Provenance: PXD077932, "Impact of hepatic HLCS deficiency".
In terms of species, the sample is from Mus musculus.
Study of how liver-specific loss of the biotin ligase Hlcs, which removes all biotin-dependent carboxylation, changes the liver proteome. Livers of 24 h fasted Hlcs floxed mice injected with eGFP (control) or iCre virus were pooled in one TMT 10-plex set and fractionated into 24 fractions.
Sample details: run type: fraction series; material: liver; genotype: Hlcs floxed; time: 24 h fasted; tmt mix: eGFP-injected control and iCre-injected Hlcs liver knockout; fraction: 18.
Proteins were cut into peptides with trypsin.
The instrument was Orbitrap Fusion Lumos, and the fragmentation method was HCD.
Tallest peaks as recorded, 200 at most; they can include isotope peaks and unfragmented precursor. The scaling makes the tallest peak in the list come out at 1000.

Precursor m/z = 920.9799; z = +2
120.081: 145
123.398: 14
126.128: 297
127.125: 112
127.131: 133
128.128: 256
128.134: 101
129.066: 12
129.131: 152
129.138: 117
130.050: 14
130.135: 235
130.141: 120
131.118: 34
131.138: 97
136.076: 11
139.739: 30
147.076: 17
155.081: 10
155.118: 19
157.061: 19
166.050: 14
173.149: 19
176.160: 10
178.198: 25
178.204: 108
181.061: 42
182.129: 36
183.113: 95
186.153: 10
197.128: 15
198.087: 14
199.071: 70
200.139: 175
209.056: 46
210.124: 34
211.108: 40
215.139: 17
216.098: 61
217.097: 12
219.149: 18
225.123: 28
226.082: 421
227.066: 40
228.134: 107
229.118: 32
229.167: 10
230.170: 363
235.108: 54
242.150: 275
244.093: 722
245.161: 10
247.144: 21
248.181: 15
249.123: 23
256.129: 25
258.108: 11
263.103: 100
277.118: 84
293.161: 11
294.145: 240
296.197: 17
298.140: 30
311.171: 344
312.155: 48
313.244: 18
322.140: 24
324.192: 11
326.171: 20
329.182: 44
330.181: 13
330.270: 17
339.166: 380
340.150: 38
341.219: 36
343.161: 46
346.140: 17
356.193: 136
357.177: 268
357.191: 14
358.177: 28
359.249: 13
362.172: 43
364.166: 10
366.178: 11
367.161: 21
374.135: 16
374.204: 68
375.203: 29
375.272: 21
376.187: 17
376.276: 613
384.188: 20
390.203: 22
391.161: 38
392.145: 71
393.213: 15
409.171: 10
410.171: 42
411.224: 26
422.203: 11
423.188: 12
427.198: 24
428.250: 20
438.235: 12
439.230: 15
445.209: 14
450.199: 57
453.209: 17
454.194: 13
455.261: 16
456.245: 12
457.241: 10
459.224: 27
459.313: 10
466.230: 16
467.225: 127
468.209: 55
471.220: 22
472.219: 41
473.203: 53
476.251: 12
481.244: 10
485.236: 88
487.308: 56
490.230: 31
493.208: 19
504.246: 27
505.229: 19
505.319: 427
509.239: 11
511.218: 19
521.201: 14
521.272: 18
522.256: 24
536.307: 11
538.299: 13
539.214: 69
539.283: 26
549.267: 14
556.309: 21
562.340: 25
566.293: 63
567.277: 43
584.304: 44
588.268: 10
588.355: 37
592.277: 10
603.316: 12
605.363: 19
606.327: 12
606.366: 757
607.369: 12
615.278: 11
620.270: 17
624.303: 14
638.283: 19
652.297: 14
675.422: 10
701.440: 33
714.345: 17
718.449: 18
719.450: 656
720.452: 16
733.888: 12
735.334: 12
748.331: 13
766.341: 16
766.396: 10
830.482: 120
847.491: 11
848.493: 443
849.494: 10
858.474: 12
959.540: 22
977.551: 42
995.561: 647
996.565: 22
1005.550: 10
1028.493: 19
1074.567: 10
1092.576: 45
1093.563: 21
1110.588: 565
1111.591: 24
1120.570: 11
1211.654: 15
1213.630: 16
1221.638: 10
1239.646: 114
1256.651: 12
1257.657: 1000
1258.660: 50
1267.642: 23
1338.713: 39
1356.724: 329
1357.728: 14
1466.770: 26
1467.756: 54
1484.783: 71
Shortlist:
* ENIQVFDFELTEK[TMT6plex] 99%
Modified residues: a TMT 6/10/11-plex tag on K13
Monoisotopic mass: 1839.9457 Da
Precursor mass error: -0.3 ppm
Backbone bonds with an ion: 11 of 12
Observed mass: 1839.945 Da
Order not shown by the fragments: E1-N2
Assignments:
y8+	1257.657
y3+	606.366
b2+	244.093
y4+	719.450
y6+	995.561
y1+	376.276
y7+	1110.588
y5+	848.493
y2+	505.319
b2-H2O+	226.082
b3-H2O+	339.166
cleaved tag	230.170
y9+	1356.724
reporter	126.128
internal IQ	242.150
b3+	357.177
reporter	128.128
reporter	130.135
internal NI-CO	200.139
reporter	129.131
F immonium	120.081
internal NIQ	356.193
reporter	127.131
b4-H2O+	467.225
reporter	130.141
y5-H2O+	830.482
reporter	129.138
y8-H2O+	1239.646
reporter	127.125
internal NI	228.134
reporter	128.134
internal FD	263.103
reporter	131.138
b4+	485.236
internal FE	277.118
internal DFE	392.145
y10+	1484.783
internal FDFE	539.214
b5-H2O+	566.293
a2+	216.098
y2-H2O+	487.308
b4-NH3+	468.209
y10-NH3+	1467.756
internal FD-CO	235.108
y8+ iso1	1258.660
y7-H2O+	1092.576
b5+	584.304
a3+	329.182
b5-NH3+	567.277
internal VFD	362.172
y6-H2O+	977.551
internal FDF	410.171
b2-NH3+	227.066
y9-H2O+	1338.713
b3-NH3+	340.150
y3-H2O+	588.355
internal IQV	341.219
y4-H2O+	701.440
internal QVFD	490.230
internal QVF	375.203
b3+ iso1	358.177
y10-H2O+	1466.770
y7+ iso1	1111.591
internal FE-CO	249.123
y6+ iso1	996.565
internal FEL	390.203
internal VF	247.144
y7-NH3+	1093.563
a5+	556.309
internal DFEL	505.229
internal VF-CO	219.149
b6-NH3+	714.345
internal LT	215.139
internal DFE-H2O	374.135
y4+ iso1	720.452
internal NIQV	455.261
internal LT-H2O	197.128
y9+ iso1	1357.728
y1-NH3+	359.249
y3+ iso1	607.369
y10-H2O++	733.888
internal VFDF	509.239
y5+ iso1	849.494
a4+	457.241